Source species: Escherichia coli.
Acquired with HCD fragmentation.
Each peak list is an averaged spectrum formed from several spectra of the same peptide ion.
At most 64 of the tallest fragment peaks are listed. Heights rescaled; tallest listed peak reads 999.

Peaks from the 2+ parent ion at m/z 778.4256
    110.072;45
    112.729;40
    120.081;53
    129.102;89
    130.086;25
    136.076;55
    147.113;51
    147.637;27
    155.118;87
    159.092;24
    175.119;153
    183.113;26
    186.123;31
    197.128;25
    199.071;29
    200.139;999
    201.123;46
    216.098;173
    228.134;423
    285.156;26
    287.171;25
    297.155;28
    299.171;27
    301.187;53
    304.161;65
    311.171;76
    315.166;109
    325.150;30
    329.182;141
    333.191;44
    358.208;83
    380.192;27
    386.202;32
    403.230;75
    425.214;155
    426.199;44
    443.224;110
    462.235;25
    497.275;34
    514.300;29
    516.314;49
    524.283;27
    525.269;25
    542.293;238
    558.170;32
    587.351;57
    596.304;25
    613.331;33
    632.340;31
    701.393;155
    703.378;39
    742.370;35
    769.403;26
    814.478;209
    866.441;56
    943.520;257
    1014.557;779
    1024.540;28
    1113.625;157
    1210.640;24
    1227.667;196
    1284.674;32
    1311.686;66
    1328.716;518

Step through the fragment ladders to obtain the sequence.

Precursor (2+) at m/z 778.4256: neutral mass 1554.837 Da.

y series (read from the C-terminus; start 19.018, water plus a proton):
y1 175.119: +156.101 = R
y2 304.161: +129.042 = E
y3 403.230: +99.069 = V
y4 516.314: +113.084 = L/I
y5 587.351: +71.037 = A
y6 701.393: +114.042 = N
y7 814.478: +113.085 = L/I
y8 943.520: +129.042 = E
y9 1014.557: +71.037 = A
y10 1113.625: +99.068 = V
y11 1227.667: +114.042 = N
y12 1328.716: +101.049 = T
How far from the last y ion to MH+? 227.13 = maybe A + R, or L/I + N, or Q + V; order not shown

b ladder as read from the N-terminus, with a proton (1.007) as the base:
b2 228.134: +227.127 = maybe A + R, or L/I + N, or Q + V; order not shown
b3 329.182: +101.048 = T
b4 443.224: +114.042 = N
b5 542.293: +99.069 = V
b6 613.331: +71.038 = A
b7 742.370: +129.039 = E

Reading, N- to C-terminus: [227.127]TNVAELNALVER (unresolved stretches are given as masses). L stands for leucine or isoleucine, which have the same mass.

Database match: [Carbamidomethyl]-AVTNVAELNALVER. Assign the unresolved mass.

[Carbamidomethyl]-AV accounts for the 227.127 gap (calc. 227.127).
The whole peptide comes to 1554.837 Da, against 1554.837 measured.

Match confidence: secure, 99%
Matched peaks: 175.12 (y1), 304.16 (y2), 403.23 (y3), 516.31 (y4), 587.35 (y5), 701.39 (y6), 814.48 (y7), 943.52 (y8), 1014.56 (y9), 1113.63 (y10), 1227.67 (y11), 1328.72 (y12), 228.13 (b2), 329.18 (b3), 443.22 (b4), 542.29 (b5), 613.33 (b6), 742.37 (b7), 386.20 (y3-NH3), 1210.64 (y11-NH3), 1311.69 (y12-NH3), 311.17 (b3-H2O), 425.21 (b4-H2O), 426.20 (b4-NH3), 524.28 (b5-H2O), 525.27 (b5-NH3), 596.30 (b6-NH3), 200.14 (a2), 301.19 (a3), 514.30 (a5), 183.11 (internal VT-H2O), 201.12 (internal VT), 216.10 (internal TN), 285.16 (internal NVA), 297.16 (internal VTN-H2O), 299.17 (internal LNA), 315.17 (internal VTN)